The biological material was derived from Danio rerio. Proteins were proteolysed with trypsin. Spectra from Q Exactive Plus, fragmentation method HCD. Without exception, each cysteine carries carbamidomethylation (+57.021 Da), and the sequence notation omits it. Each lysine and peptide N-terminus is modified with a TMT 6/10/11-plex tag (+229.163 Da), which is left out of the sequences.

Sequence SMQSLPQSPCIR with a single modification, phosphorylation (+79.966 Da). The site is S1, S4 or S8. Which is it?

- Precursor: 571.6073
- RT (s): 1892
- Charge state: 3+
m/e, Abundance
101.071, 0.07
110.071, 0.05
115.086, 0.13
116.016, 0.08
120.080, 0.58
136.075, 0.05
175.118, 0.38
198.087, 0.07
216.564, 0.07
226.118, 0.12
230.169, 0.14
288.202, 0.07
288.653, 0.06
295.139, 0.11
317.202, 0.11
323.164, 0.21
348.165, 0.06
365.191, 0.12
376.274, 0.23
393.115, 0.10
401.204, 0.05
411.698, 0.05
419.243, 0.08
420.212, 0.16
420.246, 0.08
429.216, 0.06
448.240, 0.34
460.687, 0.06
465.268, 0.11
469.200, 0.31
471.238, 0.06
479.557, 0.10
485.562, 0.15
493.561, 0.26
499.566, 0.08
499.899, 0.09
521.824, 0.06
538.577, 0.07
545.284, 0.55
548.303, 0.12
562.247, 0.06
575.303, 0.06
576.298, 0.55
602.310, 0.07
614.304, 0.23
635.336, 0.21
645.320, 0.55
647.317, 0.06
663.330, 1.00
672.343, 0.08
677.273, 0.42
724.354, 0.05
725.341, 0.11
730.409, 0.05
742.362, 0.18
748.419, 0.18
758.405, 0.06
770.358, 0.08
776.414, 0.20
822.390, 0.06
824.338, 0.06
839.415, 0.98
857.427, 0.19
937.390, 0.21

The modification is on S8: SMQSLPQS[Phospho]PCIR. The assignment to S8 agrees with y7++ at 469.200, b4+ at 663.330 and y7+ at 937.390, while the assignment to S4 does not. Looking at y7++ at 469.200, b3+ at 576.298 and b4+ at 663.330, the match is with S8, not with S1.

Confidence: secure
Peak assignments:
Imm-Q 101.071
y1+ 175.118
int PQ 226.118
whole tag 230.169
y2+ 288.202
b1+ 317.202
int PQS[Phospho] 393.115
y7-H3PO4++ 420.212
a2+ 420.246
b2+ 448.240
y7-NH3++ 460.687
y7++ 469.200
y4+ 545.284
a3+ 548.303
b3+ 576.298
y5-H3PO4+ 614.304
a4+ 635.336
b4-H2O+ 645.320
b4+ 663.330
y6-H3PO4+ 742.362
a5+ 748.419
b5-H2O+ 758.405
b5+ 776.414
y7-H3PO4+ 839.415
y7+ 937.390